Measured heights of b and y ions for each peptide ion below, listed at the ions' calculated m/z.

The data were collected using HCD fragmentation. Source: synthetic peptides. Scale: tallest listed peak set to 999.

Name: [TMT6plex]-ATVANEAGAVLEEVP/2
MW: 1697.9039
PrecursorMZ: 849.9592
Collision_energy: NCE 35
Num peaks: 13
116.071 95 y1
215.139 190 y2
402.255 71 b2
501.323 167 b3
572.361 285 b4
686.403 285 b5
815.446 309 b6
886.483 238 b7
943.505 357 b8
1014.542 999 b9
1113.610 428 b10
1226.694 48 b11
1355.737 48 b12

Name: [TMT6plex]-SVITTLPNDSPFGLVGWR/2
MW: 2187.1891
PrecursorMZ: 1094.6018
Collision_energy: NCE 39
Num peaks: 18
175.119 170 y1
317.202 529 b1
416.271 719 b2
418.220 100 y3
517.288 70 y4
529.355 470 b3
630.402 390 b4
731.450 430 b5
844.534 290 b6
931.515 140 y8
1018.547 999 y9
1133.574 50 y10
1170.657 60 b9
1257.689 60 b10
1344.670 609 y12
1457.754 60 y13
1558.801 80 y14
1659.849 130 y15

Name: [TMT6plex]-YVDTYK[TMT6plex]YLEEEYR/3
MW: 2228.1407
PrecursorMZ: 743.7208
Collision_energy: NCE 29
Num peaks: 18
175.119 222 y1
338.182 962 y2
393.234 111 b1
467.225 111 y3
492.302 37 b2
596.267 111 y4
607.329 481 b3
614.853 222 b6 2+
696.384 111 b7 2+
752.926 111 b8 2+
761.393 74 y9 2+
811.917 703 y10 2+
817.448 296 b9 2+
869.430 74 y11 2+
881.969 333 b10 2+
918.964 111 y12 2+
946.490 999 b11 2+
1028.022 111 b12 2+

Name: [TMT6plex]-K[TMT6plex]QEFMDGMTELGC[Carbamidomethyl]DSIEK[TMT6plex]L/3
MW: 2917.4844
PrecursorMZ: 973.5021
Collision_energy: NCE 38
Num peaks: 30
132.102 30 y1
294.218 70 b1 2+
358.247 60 b2 2+
422.768 340 b3 2+
489.360 420 y2
496.302 180 b4 2+
561.823 150 b5 2+
587.428 200 b1
618.402 470 y3
619.336 999 b6 2+
647.847 689 b7 2+
713.367 410 b8 2+
715.487 50 b2
731.486 150 y4
763.891 320 b9 2+
818.518 370 y5
828.412 500 b10 2+
844.529 100 b3
884.954 110 b11 2+
913.465 60 b12 2+
933.545 170 y6
991.598 90 b4
1050.994 50 b14 2+
1093.576 90 y7
1150.598 380 y8
1237.665 140 b6
1263.682 110 y9
1294.687 50 b7
1425.727 40 b8
1493.772 30 y11

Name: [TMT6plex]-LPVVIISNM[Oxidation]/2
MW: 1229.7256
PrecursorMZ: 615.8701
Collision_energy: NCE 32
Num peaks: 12
166.053 320 y1
280.096 200 y2
343.254 230 b1
367.128 170 y3
440.307 10 b2
480.212 40 y4
539.375 170 b3
638.444 869 b4
751.528 999 b5
864.612 410 b6
951.644 150 b7
1065.687 40 b8

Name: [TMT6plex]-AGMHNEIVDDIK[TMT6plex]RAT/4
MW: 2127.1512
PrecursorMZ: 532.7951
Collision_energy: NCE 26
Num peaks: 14
313.668 714 b4 2+
370.689 571 b5 2+
409.276 571 y5 2+
435.210 999 b6 2+
466.790 428 y6 2+
489.269 428 b3
491.753 285 b7 2+
524.303 143 y7 2+
573.838 714 y8 2+
598.800 143 b9 2+
630.380 571 y9 2+
656.314 143 b10 2+
694.901 285 y10 2+
751.922 428 y11 2+

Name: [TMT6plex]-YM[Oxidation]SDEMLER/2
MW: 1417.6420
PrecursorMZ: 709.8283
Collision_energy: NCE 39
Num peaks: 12
175.119 999 y1
304.162 91 y2
393.234 340 b1
417.246 68 y3
540.269 23 b2
548.286 227 y4
677.329 590 y5
742.328 68 b4
792.356 91 y6
871.370 114 b5
879.388 91 y7
1002.411 68 b6

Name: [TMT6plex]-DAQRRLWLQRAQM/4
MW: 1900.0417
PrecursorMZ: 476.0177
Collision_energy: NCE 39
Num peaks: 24
150.058 250 y1
278.117 30 y2
286.170 210 b5 3+
323.865 40 b6 3+
345.197 999 b1
350.701 80 b4 2+
385.891 50 b7 3+
416.234 120 b2
423.586 100 b8 3+
428.751 70 b5 2+
466.272 290 b9 3+
485.293 30 b6 2+
518.306 40 b10 3+
519.625 350 y12 3+
523.284 30 y8 2+
541.985 230 b11 3+
544.293 80 b3
578.333 50 b7 2+
633.314 210 y5
634.875 80 b8 2+
698.904 170 b9 2+
746.398 160 y6
932.477 60 y7
1045.561 30 y8

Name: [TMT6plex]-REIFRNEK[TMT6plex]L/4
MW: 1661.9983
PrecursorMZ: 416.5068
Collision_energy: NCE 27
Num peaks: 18
132.102 40 y1
193.639 40 b1 2+
258.161 60 b2 2+
311.194 40 b5 3+
349.208 30 b6 3+
386.271 20 b1
388.237 999 b4 2+
392.223 90 b7 3+
444.777 20 y5 2+
466.287 20 b5 2+
489.360 90 y2
518.311 100 y6 2+
523.309 10 b6 2+
574.853 90 y7 2+
587.830 10 b7 2+
618.402 10 y3
639.374 50 y8 2+
732.445 10 y4

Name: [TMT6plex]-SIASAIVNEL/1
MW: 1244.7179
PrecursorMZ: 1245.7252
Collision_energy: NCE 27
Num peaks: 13
317.202 50 b1
375.187 10 y3
430.286 160 b2
501.323 240 b3
588.355 220 b4
658.377 10 y6
659.393 579 b5
772.477 999 b6
816.446 20 y8
871.545 889 b7
929.530 20 y9
985.588 280 b8
1114.631 579 b9

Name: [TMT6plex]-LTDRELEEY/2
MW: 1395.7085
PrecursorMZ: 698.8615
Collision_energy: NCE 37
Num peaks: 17
182.081 413 y1
311.124 17 y2
343.254 379 b1
358.219 276 b4 2+
422.740 224 b5 2+
444.302 224 b2
479.282 138 b6 2+
543.803 603 b7 2+
559.329 879 b3
608.325 500 b8 2+
838.394 999 y6
844.473 34 b5
953.421 138 y7
957.557 34 b6
1054.469 465 y8
1086.599 86 b7
1215.642 34 b8